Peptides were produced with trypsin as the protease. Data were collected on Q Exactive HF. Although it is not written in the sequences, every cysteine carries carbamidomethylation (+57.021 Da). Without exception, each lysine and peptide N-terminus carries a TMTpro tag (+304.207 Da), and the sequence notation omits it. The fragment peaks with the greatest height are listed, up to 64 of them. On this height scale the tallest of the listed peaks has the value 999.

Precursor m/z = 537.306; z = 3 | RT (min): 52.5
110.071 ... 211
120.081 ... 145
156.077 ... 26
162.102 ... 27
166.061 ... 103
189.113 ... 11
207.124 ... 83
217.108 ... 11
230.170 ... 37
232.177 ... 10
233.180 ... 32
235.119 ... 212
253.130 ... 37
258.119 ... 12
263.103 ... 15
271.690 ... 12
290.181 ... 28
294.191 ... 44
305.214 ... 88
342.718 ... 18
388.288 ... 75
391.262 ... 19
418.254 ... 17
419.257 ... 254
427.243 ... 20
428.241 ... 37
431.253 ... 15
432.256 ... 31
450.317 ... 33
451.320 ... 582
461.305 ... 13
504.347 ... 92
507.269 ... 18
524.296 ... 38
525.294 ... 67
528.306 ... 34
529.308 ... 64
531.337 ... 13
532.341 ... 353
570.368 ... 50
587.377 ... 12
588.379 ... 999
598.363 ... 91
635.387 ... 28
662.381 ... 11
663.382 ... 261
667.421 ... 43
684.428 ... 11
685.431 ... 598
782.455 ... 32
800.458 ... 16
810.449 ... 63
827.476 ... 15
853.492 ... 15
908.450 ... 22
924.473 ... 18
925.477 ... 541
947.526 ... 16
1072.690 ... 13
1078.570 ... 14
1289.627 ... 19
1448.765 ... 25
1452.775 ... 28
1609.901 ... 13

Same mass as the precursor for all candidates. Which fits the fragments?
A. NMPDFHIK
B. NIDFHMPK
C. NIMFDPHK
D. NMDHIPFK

C, that is, NIMFDPHK. In terms of matched b and y ions, the counts are 2 for A, 4 for B, 11 for C and 2 for D.

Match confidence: almost certain
Fragment matches: 110.071 imm H, 120.081 imm F, 207.124 internal PH-CO, 235.119 internal PH, 263.103 internal FD, 305.214 cleaved tag, 391.262 a1, 419.257 b1, 451.320 y1, 504.347 a2, 532.341 b2, 570.368 y2-H2O, 588.379 y2, 635.387 a3, 663.382 b3, 667.421 y3-H2O, 685.431 y3, 782.455 y4-H2O, 800.458 y4, 810.449 b4, 908.450 b5-NH3, 925.477 b5, 947.526 y5, 1078.570 y6, 1609.901 precursor